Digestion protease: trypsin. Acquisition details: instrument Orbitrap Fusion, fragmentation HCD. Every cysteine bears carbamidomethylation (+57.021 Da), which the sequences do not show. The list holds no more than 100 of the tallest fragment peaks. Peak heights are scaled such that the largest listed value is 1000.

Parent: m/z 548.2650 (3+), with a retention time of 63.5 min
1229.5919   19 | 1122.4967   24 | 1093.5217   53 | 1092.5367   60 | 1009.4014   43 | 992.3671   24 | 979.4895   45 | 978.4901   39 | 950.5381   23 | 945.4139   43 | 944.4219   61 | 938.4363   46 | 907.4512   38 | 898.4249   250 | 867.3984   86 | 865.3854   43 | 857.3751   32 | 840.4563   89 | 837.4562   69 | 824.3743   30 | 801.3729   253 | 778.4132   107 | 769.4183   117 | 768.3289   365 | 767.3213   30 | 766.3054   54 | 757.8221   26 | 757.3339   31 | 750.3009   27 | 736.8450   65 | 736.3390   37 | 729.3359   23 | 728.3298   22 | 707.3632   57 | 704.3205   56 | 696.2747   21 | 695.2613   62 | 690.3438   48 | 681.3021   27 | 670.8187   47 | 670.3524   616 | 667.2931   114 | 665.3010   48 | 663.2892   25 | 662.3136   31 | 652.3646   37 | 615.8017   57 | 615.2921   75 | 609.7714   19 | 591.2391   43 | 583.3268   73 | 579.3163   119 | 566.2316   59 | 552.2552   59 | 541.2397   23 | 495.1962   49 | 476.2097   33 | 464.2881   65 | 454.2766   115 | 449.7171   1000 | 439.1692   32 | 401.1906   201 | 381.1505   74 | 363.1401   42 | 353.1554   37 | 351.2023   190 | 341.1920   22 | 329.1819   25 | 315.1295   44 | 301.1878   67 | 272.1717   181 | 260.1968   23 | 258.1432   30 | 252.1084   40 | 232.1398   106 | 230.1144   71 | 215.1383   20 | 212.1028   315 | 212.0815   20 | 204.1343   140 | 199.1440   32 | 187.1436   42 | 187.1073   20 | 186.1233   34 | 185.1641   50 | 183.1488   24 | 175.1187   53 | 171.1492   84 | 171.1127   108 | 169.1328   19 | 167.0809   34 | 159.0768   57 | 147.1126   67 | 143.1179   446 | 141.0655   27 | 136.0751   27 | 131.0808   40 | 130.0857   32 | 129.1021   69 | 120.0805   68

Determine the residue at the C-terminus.
K, lysine.

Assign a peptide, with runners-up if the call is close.
AVDQHNAEAQDIFGK (0.99)

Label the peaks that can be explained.
120.0805 is immonium F | 129.1021 is y1-18 | 130.0857 is y1-17 | 143.1179 is a2 | 147.1126 is y1 | 171.1127 is b2 | 186.1233 is y2-18 | 187.1073 is y2-17 | 204.1343 is y2 | 258.1432 is a3 | 315.1295 is int NAE | 351.2023 is y3 | 381.1505 is int DQH | 464.2881 is y4 | 495.1962 is int DQHN | 579.3163 is y5 | 615.2921 is y11^2 | 665.3010 is b6 | 670.8187 is y12-17^2 | 690.3438 is y6-17 | 707.3632 is y6 | 728.3298 is y13-17^2 | 736.3390 is b7 | 736.8450 is y13^2 | 778.4132 is y7 | 865.3854 is b8 | 907.4512 is y8 | 978.4901 is y9 | 979.4895 is y9+i | 1092.5367 is y10 | 1229.5919 is y11
Likely also present: VVPPLDEDGR, 2+, precursor 548.79. Ions: 175.1187 is y1 | 199.1440 is b2 | 232.1398 is y2 | 476.2097 is y4 | 591.2391 is y5 | 704.3205 is y6 | 801.3729 is y7 | 898.4249 is y8